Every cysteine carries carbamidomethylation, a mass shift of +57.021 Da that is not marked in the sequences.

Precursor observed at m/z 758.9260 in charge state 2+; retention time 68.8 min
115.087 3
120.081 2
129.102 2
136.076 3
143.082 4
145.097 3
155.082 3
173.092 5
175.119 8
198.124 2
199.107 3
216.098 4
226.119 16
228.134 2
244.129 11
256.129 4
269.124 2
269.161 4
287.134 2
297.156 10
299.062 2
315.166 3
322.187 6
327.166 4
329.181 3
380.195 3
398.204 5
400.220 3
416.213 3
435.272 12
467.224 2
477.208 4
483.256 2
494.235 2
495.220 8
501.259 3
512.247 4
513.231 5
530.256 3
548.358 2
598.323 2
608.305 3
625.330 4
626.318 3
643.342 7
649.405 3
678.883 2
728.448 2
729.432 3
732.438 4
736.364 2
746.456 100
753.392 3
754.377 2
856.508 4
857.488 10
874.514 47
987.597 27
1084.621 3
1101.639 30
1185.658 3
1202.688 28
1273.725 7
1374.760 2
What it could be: unidentified

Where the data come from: Organism of origin: Segatella baroniae B14. Recorded for this sample: strain: B14; material: cells; medium: M2-B. Protease for the digest: trypsin. The spectra come from Q Exactive HF, and fragmentation was by HCD.